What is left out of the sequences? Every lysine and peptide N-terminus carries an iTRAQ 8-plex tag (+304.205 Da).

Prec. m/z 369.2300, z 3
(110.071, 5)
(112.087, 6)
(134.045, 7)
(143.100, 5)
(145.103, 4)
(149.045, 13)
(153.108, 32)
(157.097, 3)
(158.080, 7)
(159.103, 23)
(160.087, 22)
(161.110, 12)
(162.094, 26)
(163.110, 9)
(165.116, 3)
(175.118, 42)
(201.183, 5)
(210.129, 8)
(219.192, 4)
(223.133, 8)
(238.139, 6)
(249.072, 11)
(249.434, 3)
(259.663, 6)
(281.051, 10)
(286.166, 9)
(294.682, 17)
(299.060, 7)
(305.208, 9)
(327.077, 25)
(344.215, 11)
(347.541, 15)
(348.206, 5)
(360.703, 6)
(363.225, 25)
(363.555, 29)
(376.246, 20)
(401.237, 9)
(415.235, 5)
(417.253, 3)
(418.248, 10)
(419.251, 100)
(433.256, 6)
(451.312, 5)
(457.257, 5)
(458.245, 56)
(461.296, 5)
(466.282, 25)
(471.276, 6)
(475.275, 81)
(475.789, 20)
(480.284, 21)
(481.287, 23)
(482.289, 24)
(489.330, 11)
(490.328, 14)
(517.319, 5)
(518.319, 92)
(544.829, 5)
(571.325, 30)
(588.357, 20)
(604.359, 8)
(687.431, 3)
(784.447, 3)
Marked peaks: R-NH3 immonium = 112.087, y1 = 175.118, y4(2+) = 238.139, y5-NH3(2+) = 286.166, y5(2+) = 294.682, y6(2+) = 344.215, parent-H2O(3+) = 363.225, parent-NH3(3+) = 363.555, y3 = 418.248, b1 = 419.251, y4-H2O = 457.257, y4-NH3 = 458.245, b6(2+) = 466.282, y4 = 475.275, a2 = 490.328, b2 = 518.319, y5-NH3 = 571.325, y5 = 588.357, y6 = 687.431
Ranking:
#1 NVIGSRR 95%
Modified residues: only the fixed ones
Elemental formula: C39[13C]7H84N17[15N]O13
Share of listed intensity explained: 55%
Cleavages seen: 5 of 6
From protein: 14-3-3 domain-containing protein (PTTT1_LOCUS22223, A0A8J9X2B9)
Protein positions: 50-56
Species: Phaeodactylum tricornutum

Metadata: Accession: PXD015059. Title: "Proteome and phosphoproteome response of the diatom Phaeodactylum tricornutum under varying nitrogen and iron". The sample was sourced from Phaeodactylum tricornutum. Trypsin digestion, iTRAQ 8-plex labelling, fractionation, IMAC phosphopeptide enrichment for phospho runs, LC-MS/MS on LTQ Orbitrap Velos or Velos Pro. Recorded for this sample: material: cells. Proteolysis: trypsin. Run on LTQ Orbitrap Velos.